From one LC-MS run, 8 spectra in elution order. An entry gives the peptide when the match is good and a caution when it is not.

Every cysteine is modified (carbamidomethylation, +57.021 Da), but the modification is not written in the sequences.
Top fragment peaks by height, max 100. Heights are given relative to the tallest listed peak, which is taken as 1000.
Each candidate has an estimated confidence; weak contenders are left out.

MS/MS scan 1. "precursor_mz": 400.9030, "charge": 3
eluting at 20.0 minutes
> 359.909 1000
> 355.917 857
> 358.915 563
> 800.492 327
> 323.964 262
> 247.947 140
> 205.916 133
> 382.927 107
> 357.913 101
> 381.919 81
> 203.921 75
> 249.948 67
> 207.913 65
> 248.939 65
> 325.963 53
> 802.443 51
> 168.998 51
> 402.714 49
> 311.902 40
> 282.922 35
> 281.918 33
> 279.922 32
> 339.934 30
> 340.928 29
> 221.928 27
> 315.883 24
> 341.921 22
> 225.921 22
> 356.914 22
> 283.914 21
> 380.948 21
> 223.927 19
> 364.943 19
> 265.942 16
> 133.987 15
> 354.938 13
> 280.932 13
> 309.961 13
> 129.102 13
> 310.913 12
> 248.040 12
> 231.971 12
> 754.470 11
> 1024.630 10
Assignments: -
Candidate: not identified

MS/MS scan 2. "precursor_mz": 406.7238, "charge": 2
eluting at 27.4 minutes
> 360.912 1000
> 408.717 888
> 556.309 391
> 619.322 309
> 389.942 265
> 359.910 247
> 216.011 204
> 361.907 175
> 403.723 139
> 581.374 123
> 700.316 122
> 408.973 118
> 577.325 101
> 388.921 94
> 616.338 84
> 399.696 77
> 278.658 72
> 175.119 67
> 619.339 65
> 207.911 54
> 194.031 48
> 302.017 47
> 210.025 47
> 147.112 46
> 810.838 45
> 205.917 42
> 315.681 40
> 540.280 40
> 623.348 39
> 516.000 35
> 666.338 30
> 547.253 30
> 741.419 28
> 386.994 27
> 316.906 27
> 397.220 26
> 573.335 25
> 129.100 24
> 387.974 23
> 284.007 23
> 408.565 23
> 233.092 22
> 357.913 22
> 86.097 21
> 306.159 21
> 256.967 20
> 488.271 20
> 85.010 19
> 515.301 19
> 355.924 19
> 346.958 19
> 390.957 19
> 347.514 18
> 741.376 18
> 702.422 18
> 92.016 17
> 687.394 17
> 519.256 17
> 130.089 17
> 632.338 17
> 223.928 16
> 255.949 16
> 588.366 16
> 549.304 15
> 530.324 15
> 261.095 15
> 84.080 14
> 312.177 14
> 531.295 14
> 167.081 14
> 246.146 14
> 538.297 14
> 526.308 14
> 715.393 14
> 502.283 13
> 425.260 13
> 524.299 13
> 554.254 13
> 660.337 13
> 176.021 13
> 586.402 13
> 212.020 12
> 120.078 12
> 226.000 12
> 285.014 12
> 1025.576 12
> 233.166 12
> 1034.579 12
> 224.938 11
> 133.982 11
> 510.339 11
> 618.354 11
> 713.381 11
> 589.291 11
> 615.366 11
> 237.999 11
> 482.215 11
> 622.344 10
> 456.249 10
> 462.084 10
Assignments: y5 581.374, y1 147.112, b6 666.338, y1-H2O 129.100, Imm-L/I 86.097, Imm-K-NH3 84.080, y4 510.339
Candidate: ACAHLLK
Est. probability: 45%

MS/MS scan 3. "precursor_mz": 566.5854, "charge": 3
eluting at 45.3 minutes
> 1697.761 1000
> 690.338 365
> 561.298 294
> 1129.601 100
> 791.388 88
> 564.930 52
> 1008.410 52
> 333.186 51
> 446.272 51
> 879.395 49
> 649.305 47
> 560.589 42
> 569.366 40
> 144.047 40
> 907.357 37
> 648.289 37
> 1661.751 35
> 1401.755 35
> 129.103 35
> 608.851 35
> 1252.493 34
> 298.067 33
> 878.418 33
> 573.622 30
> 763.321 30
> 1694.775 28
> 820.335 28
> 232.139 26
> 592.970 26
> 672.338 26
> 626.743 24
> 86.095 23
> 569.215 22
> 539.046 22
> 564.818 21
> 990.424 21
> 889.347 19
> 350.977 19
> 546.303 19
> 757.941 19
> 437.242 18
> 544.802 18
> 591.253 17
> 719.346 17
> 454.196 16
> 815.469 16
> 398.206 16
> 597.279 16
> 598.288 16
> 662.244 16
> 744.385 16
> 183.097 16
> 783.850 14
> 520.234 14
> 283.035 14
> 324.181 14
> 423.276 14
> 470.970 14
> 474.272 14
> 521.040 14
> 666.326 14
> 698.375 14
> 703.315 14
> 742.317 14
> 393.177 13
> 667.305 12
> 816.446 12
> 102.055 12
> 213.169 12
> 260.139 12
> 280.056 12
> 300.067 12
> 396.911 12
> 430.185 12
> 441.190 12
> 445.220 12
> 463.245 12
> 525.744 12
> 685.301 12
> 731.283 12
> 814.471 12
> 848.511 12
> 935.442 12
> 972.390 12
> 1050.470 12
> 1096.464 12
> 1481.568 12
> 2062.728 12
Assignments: y5 561.298, y3 333.186, y4 446.272, precursor-H2O+++ 560.589, b12 1252.493, Imm-L/I 86.095, y9 990.424
Candidate: TGDYVATDCPGDLSAR
Est. probability: 50%

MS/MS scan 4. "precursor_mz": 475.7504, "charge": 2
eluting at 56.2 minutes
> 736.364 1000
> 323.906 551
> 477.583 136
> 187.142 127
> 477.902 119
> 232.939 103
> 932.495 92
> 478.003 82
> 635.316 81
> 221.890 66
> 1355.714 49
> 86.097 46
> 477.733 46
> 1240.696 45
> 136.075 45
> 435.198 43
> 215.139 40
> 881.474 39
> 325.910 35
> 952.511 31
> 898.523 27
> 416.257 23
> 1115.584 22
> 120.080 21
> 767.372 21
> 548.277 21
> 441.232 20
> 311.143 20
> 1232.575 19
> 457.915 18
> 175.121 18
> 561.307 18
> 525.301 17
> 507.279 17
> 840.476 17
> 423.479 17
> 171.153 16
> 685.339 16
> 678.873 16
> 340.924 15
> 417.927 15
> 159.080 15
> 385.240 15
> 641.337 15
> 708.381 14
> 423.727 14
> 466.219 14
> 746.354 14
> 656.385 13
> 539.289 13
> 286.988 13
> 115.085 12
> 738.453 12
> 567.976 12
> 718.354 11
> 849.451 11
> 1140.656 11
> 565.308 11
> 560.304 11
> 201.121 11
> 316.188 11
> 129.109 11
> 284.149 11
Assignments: y6 736.364, a2 187.142, y5 635.316, Imm-L/I 86.097, y3 435.198, b2 215.139, y4 548.277, y1 175.121, y6-H2O 718.354, y7 849.451, int SL 201.121, b3 316.188
Candidate: TLTSLMER
Est. probability: 95%
Theoretical neutral mass: 949.4903 Da | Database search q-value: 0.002 | Residues whose order the peaks leave open: M6-E7

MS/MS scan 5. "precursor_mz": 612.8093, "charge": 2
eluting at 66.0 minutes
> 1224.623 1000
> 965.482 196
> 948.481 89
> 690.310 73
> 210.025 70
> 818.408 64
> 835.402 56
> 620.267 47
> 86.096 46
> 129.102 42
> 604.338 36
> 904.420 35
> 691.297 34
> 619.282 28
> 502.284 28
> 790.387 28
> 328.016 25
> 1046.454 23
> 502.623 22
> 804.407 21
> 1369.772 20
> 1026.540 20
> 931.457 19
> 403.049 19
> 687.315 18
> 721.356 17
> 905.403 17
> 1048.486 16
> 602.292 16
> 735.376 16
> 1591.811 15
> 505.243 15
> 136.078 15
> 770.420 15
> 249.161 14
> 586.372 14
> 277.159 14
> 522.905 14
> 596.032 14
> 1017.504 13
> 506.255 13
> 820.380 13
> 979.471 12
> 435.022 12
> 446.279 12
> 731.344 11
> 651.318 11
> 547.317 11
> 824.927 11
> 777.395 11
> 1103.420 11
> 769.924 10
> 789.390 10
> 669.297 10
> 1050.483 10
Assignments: -
Candidate: no peptide assigned

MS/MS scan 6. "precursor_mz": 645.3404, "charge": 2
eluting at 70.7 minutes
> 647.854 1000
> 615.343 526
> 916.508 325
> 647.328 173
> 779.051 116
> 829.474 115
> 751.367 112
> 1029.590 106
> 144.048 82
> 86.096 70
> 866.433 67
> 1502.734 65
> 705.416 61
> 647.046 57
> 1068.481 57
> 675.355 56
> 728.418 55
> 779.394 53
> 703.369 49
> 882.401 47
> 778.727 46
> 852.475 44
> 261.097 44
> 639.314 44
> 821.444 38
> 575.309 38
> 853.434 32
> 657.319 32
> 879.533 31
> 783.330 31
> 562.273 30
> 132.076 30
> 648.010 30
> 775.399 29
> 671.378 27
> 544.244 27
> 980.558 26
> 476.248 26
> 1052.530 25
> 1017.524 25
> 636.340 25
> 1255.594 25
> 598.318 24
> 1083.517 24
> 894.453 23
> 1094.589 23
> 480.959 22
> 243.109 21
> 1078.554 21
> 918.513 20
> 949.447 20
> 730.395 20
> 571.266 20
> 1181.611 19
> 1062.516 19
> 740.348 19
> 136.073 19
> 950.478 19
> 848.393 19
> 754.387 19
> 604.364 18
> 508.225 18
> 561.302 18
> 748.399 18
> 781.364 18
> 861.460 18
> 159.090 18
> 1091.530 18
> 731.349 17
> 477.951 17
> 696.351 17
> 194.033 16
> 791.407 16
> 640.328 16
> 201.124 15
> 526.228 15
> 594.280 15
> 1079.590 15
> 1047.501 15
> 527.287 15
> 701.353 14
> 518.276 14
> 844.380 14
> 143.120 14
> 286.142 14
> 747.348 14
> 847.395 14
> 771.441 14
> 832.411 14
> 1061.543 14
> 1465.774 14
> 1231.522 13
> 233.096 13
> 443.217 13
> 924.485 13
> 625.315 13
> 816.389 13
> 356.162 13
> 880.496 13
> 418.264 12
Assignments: -
Candidate: no confident match

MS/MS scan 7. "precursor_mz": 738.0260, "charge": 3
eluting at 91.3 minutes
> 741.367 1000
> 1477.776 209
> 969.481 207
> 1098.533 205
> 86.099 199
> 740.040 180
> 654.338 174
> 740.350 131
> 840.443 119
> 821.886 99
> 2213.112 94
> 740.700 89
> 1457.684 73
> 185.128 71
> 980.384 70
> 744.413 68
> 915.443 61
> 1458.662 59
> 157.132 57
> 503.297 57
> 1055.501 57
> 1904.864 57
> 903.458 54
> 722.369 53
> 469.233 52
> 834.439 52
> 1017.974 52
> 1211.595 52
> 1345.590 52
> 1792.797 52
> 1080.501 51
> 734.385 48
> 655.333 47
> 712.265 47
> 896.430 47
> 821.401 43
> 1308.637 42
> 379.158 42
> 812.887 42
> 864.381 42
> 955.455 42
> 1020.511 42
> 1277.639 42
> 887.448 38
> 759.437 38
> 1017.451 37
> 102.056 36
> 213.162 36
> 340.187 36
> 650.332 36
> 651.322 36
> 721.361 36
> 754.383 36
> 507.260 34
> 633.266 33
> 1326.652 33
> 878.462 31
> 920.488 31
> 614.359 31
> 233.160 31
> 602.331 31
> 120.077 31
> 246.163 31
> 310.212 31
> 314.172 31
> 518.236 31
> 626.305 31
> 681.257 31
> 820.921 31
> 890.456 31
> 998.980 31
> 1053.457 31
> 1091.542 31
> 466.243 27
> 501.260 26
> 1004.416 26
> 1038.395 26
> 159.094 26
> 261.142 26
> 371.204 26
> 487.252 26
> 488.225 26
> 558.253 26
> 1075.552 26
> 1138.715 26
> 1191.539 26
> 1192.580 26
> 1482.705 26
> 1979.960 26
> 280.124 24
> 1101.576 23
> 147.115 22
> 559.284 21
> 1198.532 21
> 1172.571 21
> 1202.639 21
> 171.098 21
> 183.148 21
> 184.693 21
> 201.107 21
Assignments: -
Candidate: no confident match

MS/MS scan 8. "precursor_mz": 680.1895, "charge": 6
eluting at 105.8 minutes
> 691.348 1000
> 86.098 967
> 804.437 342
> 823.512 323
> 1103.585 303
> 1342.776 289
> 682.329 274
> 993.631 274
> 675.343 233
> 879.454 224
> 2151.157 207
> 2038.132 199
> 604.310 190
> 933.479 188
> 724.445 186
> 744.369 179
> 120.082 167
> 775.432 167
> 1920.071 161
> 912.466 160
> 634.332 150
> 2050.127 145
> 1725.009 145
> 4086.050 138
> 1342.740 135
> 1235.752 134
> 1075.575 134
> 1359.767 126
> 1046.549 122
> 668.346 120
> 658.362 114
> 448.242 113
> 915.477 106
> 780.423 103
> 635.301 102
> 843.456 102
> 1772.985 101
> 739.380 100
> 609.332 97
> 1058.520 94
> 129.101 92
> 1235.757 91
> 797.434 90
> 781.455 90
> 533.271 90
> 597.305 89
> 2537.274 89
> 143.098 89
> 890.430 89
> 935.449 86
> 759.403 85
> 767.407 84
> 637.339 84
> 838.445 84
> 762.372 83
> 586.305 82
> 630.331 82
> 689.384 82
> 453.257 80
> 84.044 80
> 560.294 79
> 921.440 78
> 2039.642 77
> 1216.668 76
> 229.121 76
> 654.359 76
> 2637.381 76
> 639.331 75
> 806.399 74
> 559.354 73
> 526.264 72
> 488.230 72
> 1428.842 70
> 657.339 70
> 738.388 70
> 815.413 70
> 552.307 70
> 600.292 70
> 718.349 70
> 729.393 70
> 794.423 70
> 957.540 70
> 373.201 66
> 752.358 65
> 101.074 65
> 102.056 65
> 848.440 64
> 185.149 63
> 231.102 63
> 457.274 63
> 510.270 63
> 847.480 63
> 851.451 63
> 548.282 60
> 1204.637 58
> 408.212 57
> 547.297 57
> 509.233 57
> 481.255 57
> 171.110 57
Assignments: -
Candidate: none found

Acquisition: Derived from Pseudomonas fluorescens. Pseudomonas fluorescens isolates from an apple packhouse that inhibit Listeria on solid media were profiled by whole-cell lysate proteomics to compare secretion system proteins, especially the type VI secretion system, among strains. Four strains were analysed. Cultures grown 24 h in BHI broth, pelleted; whole-cell lysates urea-denatured, cysteines alkylated with iodoacetamide, trypsin digested; nanoLC-MS/MS on TripleTOF 6600 with information-dependent acquisition, ProteinPilot search against UniProt P. fluorescens. Conditions of this sample: material: cells; medium: BHI broth; time: 24 h growth; extract: whole-cell lysate, tryptic digest. The protease used was trypsin. Analysis was carried out on TripleTOF 6600.